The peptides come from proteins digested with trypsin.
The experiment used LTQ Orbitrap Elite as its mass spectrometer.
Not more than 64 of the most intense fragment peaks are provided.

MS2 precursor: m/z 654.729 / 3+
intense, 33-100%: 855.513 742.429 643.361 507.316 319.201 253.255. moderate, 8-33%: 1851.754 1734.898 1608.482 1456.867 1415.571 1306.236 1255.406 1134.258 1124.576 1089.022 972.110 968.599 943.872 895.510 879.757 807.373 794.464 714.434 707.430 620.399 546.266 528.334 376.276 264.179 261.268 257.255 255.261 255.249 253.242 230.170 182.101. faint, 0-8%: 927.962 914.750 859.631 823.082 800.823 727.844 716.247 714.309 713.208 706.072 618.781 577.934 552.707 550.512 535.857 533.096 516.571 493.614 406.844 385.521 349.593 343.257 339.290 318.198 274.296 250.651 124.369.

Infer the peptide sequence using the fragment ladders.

The precursor appears at m/z 654.729 with charge 3+; its neutral mass is 1961.165 Da.

y-ion ladder, read starting at the C-terminus, from H2O plus a proton (19.018):
y1 376.276: +357.258 = K(+229.16)
y2 507.316: +131.040 = M
y3 620.399: +113.083 = L/I
y4 707.430: +87.031 = S
y5 794.464: +87.034 = S
y6 895.510: +101.046 = T
The last y ion falls 1066.66 short of MH+, which corresponds to an unassigned stretch

The b series is read from the N-terminus and starts from a proton (1.007):
b1 343.257: +342.250 = L/I with the terminal +229.16
b3 528.334: +185.077 = tentatively A + N, or G + Q, order unknown
b4 643.361: +115.027 = D
b5 742.429: +99.068 = V
b6 855.513: +113.084 = L/I
b7 968.599: +113.086 = L/I

The complement of y 895.510 lies 99.07 from b 968.599: V

Sequence with mass gaps: [TMT6plex]-L[185.077]DVLLVTSSLMK[TMT6plex]. Read L as L or I.

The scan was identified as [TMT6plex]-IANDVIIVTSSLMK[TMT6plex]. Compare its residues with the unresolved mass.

185.077 Da is AN, whose residues add up to 185.080.
Its calculated mass is 1961.164 Da, and the precursor gives 1961.165.

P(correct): 0.99
What each peak is:
mz,ion
376.276,y1 +K[TMT6plex]
507.316,y2 +M
620.399,y3 +L
707.430,y4 +S
794.464,y5 +S
895.510,y6 +T
343.257,b1 +[TMT6plex]-I
528.334,b3 +AN
643.361,b4 +D
742.429,b5 +V
855.513,b6 +I
968.599,b7 +I
714.434,a5
230.170,whole tag